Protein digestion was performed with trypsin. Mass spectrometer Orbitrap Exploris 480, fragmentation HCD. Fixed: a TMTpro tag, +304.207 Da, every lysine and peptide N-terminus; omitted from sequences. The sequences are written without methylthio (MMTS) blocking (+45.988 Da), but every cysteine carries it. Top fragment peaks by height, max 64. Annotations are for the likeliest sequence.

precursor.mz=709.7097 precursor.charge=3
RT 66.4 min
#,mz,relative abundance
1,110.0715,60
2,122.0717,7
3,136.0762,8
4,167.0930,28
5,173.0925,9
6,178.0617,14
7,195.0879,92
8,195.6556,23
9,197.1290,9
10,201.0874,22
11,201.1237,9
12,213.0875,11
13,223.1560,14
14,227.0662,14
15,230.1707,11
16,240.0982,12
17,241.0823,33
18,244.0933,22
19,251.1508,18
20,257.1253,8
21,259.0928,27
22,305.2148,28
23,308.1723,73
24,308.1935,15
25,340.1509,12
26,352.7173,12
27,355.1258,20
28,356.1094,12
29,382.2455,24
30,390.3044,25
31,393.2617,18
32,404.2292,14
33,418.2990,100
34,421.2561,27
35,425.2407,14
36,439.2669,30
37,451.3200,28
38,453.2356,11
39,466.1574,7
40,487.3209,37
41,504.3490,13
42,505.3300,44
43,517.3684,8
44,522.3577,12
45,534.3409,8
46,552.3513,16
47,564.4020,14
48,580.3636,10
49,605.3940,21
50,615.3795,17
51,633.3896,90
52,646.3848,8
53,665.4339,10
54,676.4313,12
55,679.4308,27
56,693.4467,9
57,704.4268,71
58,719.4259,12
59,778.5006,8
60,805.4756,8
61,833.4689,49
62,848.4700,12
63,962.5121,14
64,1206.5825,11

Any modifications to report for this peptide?
No reportable modification.

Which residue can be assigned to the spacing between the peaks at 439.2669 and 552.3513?
The observed gap, 113.0844, agrees with the residue mass of leucine or isoleucine (L/I), 113.0841.

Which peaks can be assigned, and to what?
y3 +HLL	382.2455
y4 +G	439.2669
y5 +L	552.3513
y6 +L	665.4339
b1 +I	418.2990
b2 +S	505.3300
b3 +Q	633.3896
b4 +A	704.4268
b5 +E	833.4689
b6 +E	962.5121
b8 +ED	1206.5825
y4-H2O	421.2561
b2-H2O	487.3209
b3-H2O	615.3795
a1	390.3044
a3	605.3940
a4	676.4313
a5	805.4756
int(GH-CO)	167.0930
int(AE-CO)	173.0925
int(GH)	195.0879
int(AE)	201.0874
int(HL-CO)	223.1560
int(EE-H2O)	241.0823
int(DQ)	244.0933
int(HL)	251.1508
int(QQ)	257.1253
int(EE)	259.0928
int(LGH)	308.1723
immonium H	110.0715
intact tag	305.2148

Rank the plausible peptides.
ISQAEEEDQQLLGHLL
Certainty: 99%

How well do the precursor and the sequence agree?
That is an error of -5.0 ppm, since the calculated m/z is 709.7133.

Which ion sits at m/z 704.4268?
The peak at m/z 704.4268 is b4: the first 4 residues (ISQA), charge 1+.